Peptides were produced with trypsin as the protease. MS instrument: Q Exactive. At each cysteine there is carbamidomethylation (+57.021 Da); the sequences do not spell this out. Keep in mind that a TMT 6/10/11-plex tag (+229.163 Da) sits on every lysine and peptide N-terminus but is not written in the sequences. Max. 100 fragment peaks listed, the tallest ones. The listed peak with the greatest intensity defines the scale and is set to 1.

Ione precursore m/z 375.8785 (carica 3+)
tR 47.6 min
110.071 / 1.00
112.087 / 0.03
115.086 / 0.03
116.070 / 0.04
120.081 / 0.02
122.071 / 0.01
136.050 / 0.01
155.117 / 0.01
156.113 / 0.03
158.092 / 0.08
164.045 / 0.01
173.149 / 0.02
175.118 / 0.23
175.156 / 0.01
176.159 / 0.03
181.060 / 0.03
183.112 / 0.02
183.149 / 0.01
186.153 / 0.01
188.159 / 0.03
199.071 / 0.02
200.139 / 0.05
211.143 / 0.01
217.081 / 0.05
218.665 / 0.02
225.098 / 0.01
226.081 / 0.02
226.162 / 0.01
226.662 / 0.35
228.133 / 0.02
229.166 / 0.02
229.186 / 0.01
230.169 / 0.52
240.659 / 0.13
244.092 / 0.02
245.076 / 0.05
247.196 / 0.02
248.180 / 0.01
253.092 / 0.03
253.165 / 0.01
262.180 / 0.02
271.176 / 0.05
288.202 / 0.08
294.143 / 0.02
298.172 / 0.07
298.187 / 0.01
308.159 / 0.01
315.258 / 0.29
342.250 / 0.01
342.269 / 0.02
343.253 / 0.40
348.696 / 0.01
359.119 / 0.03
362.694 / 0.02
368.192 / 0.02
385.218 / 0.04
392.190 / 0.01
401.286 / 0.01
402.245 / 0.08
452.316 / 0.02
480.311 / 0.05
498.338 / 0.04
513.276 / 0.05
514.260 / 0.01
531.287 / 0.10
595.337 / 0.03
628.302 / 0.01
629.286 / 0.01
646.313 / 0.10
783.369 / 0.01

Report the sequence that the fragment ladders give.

At charge 3+, a precursor m/z of 375.8785 gives a neutral mass of 1124.614 Da.

Reading the y ions from the C-terminus, with water plus a proton (19.018) as the start:
y1 175.118: +156.100 = R
y2 288.202: +113.084 = L/I
y3 402.245: +114.043 = N
y4 531.287: +129.042 = E
y5 646.313: +115.026 = D
y6 783.369: +137.056 = H
The whole peptide (MH+) lies 342.25 above the last y ion, matching L/I with the terminal +229.16

Starting from a proton (1.007), the b series reads from the N-terminus:
b1 343.253: +342.246 = L/I with the terminal +229.16
b2 480.311: +137.058 = H
b3 595.337: +115.026 = D

Record: peptide IHDENLR, matched; mass 1124.614 Da, calculated. Telling L from I takes more than these masses.

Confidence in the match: 0.99
Explained peaks: 110.071 -> imm. H, 112.087 -> imm. R-NH3, 158.092 -> y1-NH3+, 175.118 -> y1+, 200.139 -> internal NL-CO, 217.081 -> internal DE-CO, 225.098 -> internal HD-CO, 226.081 -> internal EN-H2O, 228.133 -> internal NL, 230.169 -> intact tag, 240.659 -> b2++, 244.092 -> internal EN, 245.076 -> internal DE, 253.092 -> internal HD, 271.176 -> y2-NH3+, 288.202 -> y2+, 298.172 -> b3++, 315.258 -> a1+, 343.253 -> b1+, 359.119 -> internal DEN, 362.694 -> b4++, 385.218 -> y3-NH3+, 392.190 -> y6++, 402.245 -> y3+, 452.316 -> a2+, 480.311 -> b2+, 513.276 -> y4-H2O+, 514.260 -> y4-NH3+, 531.287 -> y4+, 595.337 -> b3+, 628.302 -> y5-H2O+, 629.286 -> y5-NH3+, 646.313 -> y5+, 783.369 -> y6+